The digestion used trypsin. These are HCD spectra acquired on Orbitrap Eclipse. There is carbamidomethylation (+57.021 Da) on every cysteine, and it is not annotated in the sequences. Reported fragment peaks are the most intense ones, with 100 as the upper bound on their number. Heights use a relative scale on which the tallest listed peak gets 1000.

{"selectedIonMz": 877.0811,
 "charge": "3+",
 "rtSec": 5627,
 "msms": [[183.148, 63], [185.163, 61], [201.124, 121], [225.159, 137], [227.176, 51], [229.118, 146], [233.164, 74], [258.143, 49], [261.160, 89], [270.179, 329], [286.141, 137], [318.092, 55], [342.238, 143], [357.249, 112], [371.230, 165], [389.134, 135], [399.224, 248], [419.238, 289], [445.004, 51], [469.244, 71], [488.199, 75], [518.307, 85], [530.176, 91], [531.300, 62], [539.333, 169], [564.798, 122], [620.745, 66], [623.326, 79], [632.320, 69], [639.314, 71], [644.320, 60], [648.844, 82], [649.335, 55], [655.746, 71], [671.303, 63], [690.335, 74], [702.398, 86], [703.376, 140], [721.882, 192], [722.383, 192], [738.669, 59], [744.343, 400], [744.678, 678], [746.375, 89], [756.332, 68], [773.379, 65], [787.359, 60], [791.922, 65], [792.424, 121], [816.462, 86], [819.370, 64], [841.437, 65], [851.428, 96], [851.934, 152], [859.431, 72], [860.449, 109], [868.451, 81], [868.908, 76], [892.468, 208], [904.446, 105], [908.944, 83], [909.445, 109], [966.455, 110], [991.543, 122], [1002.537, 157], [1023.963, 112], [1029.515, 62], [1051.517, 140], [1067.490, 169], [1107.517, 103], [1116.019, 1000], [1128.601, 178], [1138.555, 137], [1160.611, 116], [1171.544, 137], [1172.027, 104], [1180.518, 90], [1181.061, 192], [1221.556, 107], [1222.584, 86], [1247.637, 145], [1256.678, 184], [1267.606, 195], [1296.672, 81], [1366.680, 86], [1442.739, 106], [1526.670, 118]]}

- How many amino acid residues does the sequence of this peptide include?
  Number of residues: 23.

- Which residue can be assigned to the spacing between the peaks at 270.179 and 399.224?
  The separation is 129.045, consistent with glutamate (E) at residue mass 129.043.

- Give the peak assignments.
  y3: 419.24
y4: 518.31
y7: 892.47
y8: 991.54
y9: 1128.60
y9^2+: 564.80
y10: 1256.68
y12: 1442.74
y12^2+: 721.88
y14^2+: 851.43
y15^2+: 908.94
y16^2+: 966.46
y17^2+: 1023.96
y18^2+: 1067.49
y19^2+: 1116.02
y20^2+: 1180.52
y20^3+: 787.36
b3: 270.18
b4: 399.22
y19-NH3^2+: 1107.52
y20-H2O^2+: 1171.54
y20-NH3^2+: 1172.03
y21-NH3^2+: 1221.56
a4: 371.23
internal GVE: 286.14
internal SDD: 318.09
y12^2+ isotope: 722.38
y14^2+ isotope: 851.93
y15^2+ isotope: 909.45

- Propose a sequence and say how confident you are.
  LGVEPSDDDCVSVQHVCTIVPFR
Certainty: firm